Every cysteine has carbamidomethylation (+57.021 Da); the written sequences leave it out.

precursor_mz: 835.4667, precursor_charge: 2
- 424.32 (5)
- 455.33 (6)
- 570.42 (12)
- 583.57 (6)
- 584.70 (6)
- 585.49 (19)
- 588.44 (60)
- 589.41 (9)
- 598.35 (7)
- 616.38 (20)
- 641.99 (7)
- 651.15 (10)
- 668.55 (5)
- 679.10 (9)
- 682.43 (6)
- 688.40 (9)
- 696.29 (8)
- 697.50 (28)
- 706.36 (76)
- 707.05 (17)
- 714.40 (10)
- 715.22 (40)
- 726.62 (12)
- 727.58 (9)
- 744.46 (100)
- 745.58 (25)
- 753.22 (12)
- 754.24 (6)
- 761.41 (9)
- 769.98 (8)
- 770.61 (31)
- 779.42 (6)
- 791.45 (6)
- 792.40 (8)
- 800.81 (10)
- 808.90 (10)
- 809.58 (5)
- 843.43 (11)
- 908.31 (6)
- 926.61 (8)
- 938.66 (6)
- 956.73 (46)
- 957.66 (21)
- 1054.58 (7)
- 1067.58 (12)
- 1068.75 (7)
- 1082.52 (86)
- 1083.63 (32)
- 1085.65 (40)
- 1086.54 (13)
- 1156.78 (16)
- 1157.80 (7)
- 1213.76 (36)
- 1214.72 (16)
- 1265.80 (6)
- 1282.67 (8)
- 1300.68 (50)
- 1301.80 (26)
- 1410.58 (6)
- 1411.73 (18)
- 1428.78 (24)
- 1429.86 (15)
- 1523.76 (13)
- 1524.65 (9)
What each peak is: y6 (588.44), y7 (744.46), y8 (843.43), y9 (956.73), y10 (1085.65), y11 (1156.78), y12 (1213.76), y13 (1300.68), y13++ (651.15), y14 (1428.78), y14++ (715.22), b6 (585.49), b7 (714.40), b9 (926.61), b10 (1082.52), b15 (1523.76), y9-H2O (938.66), y10-H2O (1067.58), y12-H2O++ (598.35), y13-H2O (1282.67), y13-H2O++ (641.99), y14-NH3 (1411.73), b7-H2O (696.29), b7-NH3 (697.50), b8-H2O (809.58), b9-H2O (908.31), a10 (1054.58), y6 isotope (589.41), y7 isotope (745.58), y9 isotope (957.66), b10 isotope (1083.63), y10 isotope (1086.54), y11 isotope (1157.80), y12 isotope (1214.72), y13 isotope (1301.80), y14 isotope (1429.86), b15 isotope (1524.65)
ID: LQQSGAELVRPGTSVK
Chance of being right: 99%
Molecular formula: C71H124N22O24; Explained intensity: 73%; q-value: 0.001

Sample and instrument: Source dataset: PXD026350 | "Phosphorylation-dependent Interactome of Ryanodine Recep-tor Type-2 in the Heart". The biological material was derived from Mus musculus. Digest: trypsin. Setup: LTQ Orbitrap Discovery, CID. Expect fragment mass errors of up to 0.5 m/z.